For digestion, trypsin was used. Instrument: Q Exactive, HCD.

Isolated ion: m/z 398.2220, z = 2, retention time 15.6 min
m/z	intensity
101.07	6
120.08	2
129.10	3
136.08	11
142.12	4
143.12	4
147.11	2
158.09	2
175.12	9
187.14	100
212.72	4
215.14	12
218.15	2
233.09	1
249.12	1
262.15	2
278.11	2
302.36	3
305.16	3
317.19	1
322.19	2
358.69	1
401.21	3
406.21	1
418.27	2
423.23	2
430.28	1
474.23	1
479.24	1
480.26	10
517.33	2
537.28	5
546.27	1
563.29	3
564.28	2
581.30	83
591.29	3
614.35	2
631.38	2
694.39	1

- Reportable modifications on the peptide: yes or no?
  No modifications to list.

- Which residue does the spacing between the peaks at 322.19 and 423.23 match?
  Spacing 101.04 -> threonine (T), residue mass 101.05.

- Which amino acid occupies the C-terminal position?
  It is arginine (R).

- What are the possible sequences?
  TITGTFR
Confidence in the match: confident, 99%

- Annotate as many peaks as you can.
  175.12  y1 +R
322.19  y2 +F
423.23  y3 +T
480.26  y4 +G
581.30  y5 +T
694.39  y6 +I
215.14  b2 +TI
158.09  y1-17
305.16  y2-17
406.21  y3-17
563.29  y5-18
564.28  y5-17
187.14  a2
249.12  int. TF
120.08  imm. F

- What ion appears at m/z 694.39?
  The ion observed at m/z 694.39 is y6. It represents the last 6 residues (ITGTFR), charge 1+.

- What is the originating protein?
  Enhanced entry protein EnhA (C3928_04245, A0A0C9NYS4), residues 103 to 109.

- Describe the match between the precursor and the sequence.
  The theoretical value, m/z 398.2216, yields a relative error of +1.0 ppm.